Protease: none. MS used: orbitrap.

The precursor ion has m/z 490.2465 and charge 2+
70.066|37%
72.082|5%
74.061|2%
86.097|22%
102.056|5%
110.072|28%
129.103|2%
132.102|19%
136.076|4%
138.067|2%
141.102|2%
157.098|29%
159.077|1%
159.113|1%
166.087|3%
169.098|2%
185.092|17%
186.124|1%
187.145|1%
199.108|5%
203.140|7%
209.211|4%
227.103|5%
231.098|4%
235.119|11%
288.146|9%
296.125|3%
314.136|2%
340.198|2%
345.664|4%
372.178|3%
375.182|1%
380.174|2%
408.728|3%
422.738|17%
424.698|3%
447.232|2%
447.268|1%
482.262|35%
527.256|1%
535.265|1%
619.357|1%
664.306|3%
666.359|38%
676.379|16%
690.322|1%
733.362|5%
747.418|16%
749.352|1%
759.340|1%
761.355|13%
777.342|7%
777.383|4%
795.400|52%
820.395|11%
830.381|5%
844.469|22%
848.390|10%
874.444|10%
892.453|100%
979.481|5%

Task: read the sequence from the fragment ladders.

Precursor record: m/z 490.2465 | charge 2+ | neutral mass 978.478 Da.

Take water plus a proton (19.018) as the start and read the y series from the C-terminus:
y1 132.102: +113.084 = L/I
y2 203.140: +71.038 = A
y(n) 666.359: +463.219 = unidentified residues
y(n) 795.400: +129.041 = E
y(n) 892.453: +97.053 = P
How far from the last y ion to MH+? 87.03 = S

The b series is read from the N-terminus and starts from a proton (1.007):
b2 185.092: +184.085 = a gap (could be P + S, in either order)
b3 314.136: +129.044 = E
b5 527.256: +213.120 = a gap (could be G + R, or N + V, in either order)
b6 690.322: +163.066 = Y
b8 848.390: +158.068 = a gap (could be A + S, or G + T, in either order)
Whole peptide (MH+, less water) minus the last b ion: 113.09 = L/I

Given the precursor mass, the b ion at 690.322 and the y ion at 203.140 break bonds that are 87.03 apart: S

Partial sequence: SPE<213.120>YSAL. Read L as L or I.

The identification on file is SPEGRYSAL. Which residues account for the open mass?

213.120: GR, 213.123 by calculation
Total: 978.477 Da calculated, 978.478 Da from the precursor.

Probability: 0.99
Fragment annotation: [(70.066, "imm. P"), (86.097, "imm. L/I"), (102.056, "imm. E"), (132.102, "y1"), (136.076, "imm. Y"), (157.098, "a2"), (159.077, "int(SA)"), (185.092, "b2"), (199.108, "int(PE-CO)"), (203.140, "y2"), (227.103, "int(PE)"), (296.125, "b3-H2O"), (314.136, "b3"), (345.664, "b6(2+)"), (380.174, "b7-H2O(2+)"), (424.698, "b8(2+)"), (527.256, "b5"), (666.359, "y6"), (690.322, "b6"), (759.340, "b7-H2O"), (777.383, "y7-H2O"), (795.400, "y7"), (820.395, "a8"), (830.381, "b8-H2O"), (848.390, "b8"), (874.444, "y8-H2O"), (892.453, "y8"), (979.481, "prec")]